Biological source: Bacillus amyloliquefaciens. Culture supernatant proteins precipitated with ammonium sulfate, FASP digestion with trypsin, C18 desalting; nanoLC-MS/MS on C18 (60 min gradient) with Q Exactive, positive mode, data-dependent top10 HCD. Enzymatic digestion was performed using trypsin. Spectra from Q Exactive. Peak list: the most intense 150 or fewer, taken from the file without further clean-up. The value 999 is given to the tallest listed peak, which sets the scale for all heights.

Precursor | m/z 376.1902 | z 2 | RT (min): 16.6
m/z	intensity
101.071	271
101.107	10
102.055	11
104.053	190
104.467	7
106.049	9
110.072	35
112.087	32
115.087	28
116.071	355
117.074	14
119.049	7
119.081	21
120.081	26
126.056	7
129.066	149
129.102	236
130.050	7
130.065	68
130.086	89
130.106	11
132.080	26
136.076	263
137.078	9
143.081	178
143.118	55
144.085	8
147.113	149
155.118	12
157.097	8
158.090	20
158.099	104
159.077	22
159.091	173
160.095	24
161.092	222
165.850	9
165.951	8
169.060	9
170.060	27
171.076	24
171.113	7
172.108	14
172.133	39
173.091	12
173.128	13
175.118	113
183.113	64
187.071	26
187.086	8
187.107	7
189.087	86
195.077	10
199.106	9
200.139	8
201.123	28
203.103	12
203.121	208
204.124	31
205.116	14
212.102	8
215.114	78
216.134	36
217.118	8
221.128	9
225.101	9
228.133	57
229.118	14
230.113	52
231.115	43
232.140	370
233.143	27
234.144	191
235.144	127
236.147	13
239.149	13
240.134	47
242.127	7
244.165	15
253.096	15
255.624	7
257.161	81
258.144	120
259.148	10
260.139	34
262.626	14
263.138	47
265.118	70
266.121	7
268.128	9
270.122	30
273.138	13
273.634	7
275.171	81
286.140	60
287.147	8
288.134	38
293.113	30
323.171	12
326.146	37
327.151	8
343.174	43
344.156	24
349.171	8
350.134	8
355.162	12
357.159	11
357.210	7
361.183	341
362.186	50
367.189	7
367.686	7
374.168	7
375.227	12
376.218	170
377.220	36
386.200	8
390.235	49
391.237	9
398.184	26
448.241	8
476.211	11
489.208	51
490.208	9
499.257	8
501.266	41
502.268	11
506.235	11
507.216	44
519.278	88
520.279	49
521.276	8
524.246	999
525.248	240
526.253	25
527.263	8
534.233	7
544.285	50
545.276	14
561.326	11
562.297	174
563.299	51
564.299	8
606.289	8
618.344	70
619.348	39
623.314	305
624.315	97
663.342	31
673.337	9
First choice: GAVYEGR
Match confidence: 0.99
Alternative assignments: none found
Modifications: none
Calculated monoisotopic mass: 750.3661 Da
Share of listed intensity explained: 46%
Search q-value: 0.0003
Order not shown by the fragments: G1-A2
Explained peaks: a(2) (101.071); imm(E) (102.055); imm(R-NH3) (112.087); b(2) (129.066); imm(Y) (136.076); imm(Y) isotope (137.078); internal-AV-CO (143.118); y(1)-NH3 (158.090); internal-EG-CO (159.077); internal-EG-H2O (169.060); internal-AV (171.113); y(1) (175.118); internal-EG (187.071); a(3) (200.139); y(2)-NH3 (215.114); b(3) (228.133); y(2) (232.140); y(2) isotope (233.143); internal-VY-CO (235.144); internal-VY-CO isotope (236.147); y(4)++ (262.626); internal-VY (263.138); internal-YE-CO (265.118); internal-YE-CO isotope (266.121); internal-YE (293.113); y(3)-H2O (343.174); y(3)-NH3 (344.156); internal-YEG (350.134); y(3) (361.183); y(3) isotope (362.186); y(4)-H2O (506.235); y(4)-NH3 (507.216); y(4) (524.246); y(4) isotope (525.248); y(4) 2nd isotope (526.253); y(5)-NH3 (606.289); y(5) (623.314); y(5) isotope (624.315)